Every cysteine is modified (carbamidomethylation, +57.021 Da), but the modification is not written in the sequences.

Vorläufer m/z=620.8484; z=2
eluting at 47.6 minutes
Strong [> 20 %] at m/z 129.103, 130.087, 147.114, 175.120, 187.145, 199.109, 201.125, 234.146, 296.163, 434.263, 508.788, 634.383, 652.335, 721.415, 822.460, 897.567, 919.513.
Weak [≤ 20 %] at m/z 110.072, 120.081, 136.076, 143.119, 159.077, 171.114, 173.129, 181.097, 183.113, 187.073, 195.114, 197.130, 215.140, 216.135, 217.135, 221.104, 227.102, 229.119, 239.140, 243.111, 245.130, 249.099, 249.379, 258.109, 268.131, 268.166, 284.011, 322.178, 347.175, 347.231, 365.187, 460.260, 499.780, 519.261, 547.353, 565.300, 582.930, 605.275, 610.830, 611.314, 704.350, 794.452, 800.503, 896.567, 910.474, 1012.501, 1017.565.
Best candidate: [-17.0265]-QLPPTSSISISK [99%]
PTMs: cyclisation to pyroglutamate on the N-terminus
Molecular formula: C55H93N13O19
Precursor mass error: +9.0 ppm
Bonds covered: 10 of 11
Order not shown by the fragments: Q1-L2
Peak assignments: 129.103 y1-H2O, 130.087 y1-NH3, 147.114 y1, 171.114 PT-CO internal, 173.129 SI-CO internal, 181.097 PT-H2O internal, 183.113 SI-H2O internal, 195.114 PP internal, 197.130 a2, 199.109 PT internal, 201.125 SI internal, 216.135 y2-H2O, 234.146 y2, 296.163 PPT internal, 322.178 b3, 347.231 y3, 434.263 y4, 460.260 y9++, 499.780 y10-H2O++, 508.788 y10++, 547.353 y5, 634.383 y6, 721.415 y7, 822.460 y8, 919.513 y9

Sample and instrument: Organism: Homo sapiens. Fragmentation mode: HCD.